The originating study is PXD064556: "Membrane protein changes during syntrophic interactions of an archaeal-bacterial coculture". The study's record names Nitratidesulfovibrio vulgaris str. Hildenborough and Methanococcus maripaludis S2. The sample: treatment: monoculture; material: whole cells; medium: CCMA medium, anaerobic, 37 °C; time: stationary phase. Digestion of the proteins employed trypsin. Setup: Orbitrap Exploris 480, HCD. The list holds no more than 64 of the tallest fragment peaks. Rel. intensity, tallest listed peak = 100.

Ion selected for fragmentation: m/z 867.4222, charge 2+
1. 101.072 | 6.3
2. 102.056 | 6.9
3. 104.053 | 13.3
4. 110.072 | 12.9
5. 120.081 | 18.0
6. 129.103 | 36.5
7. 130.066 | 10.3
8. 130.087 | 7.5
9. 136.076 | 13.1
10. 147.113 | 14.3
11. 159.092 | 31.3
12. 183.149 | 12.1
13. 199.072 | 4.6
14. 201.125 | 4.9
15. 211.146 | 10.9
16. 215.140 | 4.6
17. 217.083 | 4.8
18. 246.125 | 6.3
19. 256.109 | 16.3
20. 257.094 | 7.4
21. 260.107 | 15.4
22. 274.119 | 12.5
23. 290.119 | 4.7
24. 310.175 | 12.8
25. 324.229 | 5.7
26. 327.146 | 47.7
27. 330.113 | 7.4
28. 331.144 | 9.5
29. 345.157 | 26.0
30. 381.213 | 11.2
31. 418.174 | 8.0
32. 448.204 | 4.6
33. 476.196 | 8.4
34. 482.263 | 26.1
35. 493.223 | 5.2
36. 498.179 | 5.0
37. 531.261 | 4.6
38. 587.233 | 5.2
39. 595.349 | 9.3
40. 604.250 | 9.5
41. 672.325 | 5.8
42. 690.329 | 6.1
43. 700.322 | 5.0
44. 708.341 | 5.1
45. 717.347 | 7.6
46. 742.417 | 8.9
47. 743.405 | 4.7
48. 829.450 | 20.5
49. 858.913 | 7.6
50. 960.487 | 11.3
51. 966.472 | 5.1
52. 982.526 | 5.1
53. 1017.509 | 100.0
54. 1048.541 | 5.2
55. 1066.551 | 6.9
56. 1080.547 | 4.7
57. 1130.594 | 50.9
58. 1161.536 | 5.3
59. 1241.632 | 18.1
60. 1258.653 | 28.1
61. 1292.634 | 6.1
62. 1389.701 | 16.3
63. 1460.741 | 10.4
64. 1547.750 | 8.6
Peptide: WSAMQIGMSFITAYK
Estimated confidence: very strong
Chemical formula: C80H120N18O21S2 | Theoretical neutral mass: 1732.8317 Da | Explained intensity: 80% | Bonds covered: 14 of 14 | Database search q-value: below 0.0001 | Protein: Methyl-coenzyme M reductase subunit alpha (mcrA, Q6LWZ5) | Location: 230-244 | Taxon: Methanococcus maripaludis | Order not shown by the fragments: none
Marked peaks: 1017.509 y9, 1130.594 y10, 327.146 b3-H2O, 129.103 y1-H2O, 159.092 imm(W), 1258.653 y11, 482.263 y4, 345.157 b3, 829.450 y7, 1241.632 y11-NH3, 120.081 imm(F), 256.109 b2-H2O, 1389.701 y12, 260.107 int(MQ), 147.113 y1, 104.053 imm(M), 136.076 imm(Y), 310.175 y2, 274.119 b2, 960.487 y8, 381.213 y3, 1460.741 y13, 604.250 b5, 331.144 int(AMQ), 595.349 y5, 742.417 y6, 1547.750 y14, 476.196 b4, 418.174 int(SAMQ), 717.347 b6, 858.913 p-NH3(2+), 130.087 y1-NH3, 101.072 imm(Q), 246.125 a2, 587.233 b5-NH3, 700.322 b6-NH3, 290.119 int(SAM), 215.140 int(IT), 448.204 a4